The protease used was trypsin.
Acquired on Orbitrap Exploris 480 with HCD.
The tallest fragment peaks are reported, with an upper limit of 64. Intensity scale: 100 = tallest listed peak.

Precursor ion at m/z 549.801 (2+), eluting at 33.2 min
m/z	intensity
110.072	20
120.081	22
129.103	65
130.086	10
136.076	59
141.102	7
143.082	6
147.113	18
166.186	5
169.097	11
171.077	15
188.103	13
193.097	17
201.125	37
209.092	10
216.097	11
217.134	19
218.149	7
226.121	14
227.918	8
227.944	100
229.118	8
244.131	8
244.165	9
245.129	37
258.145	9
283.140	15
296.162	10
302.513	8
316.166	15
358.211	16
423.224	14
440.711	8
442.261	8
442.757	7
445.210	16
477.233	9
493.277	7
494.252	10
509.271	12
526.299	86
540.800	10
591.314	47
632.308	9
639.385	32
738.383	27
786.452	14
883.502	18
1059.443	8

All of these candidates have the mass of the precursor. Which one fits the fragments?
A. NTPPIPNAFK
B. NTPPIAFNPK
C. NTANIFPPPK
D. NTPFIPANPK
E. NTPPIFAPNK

Result: D, NTPFIPANPK. Matched b and y ions per candidate: 5 for A, 7 for B, 5 for C, 9 for D and 6 for E.

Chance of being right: 0.99
Fragment ions:
* 526.299 = y5
* 129.103 = y1-H2O
* 639.385 = y6
* 120.081 = immonium F
* 883.502 = y8
* 147.113 = y1
* 358.211 = y3
* 283.140 = int(PAN)
* 786.452 = y7
* 188.103 = a2
* 509.271 = y5-NH3
* 216.097 = b2
* 130.086 = y1-NH3
* 540.800 = prec-H2O^2+
* 244.165 = y2
* 442.261 = y8^2+